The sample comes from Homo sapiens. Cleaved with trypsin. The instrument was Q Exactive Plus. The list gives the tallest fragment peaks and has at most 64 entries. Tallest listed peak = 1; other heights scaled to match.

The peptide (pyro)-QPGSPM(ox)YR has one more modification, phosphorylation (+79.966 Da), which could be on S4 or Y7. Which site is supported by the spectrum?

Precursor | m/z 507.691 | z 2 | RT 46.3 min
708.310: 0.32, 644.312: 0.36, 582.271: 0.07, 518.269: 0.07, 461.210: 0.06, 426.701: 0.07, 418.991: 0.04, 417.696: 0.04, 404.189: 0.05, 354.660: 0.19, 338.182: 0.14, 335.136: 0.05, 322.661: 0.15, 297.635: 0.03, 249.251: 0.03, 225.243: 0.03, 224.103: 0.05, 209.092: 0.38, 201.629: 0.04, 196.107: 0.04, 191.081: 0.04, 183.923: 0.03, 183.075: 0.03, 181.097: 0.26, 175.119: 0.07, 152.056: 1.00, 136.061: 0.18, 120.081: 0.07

What is seen for y2 at 338.182 and y4 at 582.271 fits S4 and does not fit Y7. It sits on S4: (pyro)-QPGS(ph)PM(ox)YR.

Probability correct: 0.99
Ion assignments: 175.119 y1; 181.097 a2; 191.081 b2-H2O; 209.092 b2; 335.136 b4-H3PO4; 338.182 y2; 354.660 y6-H3PO4++; 518.269 y4-CH4SO; 582.271 y4; 708.310 y6-H3PO4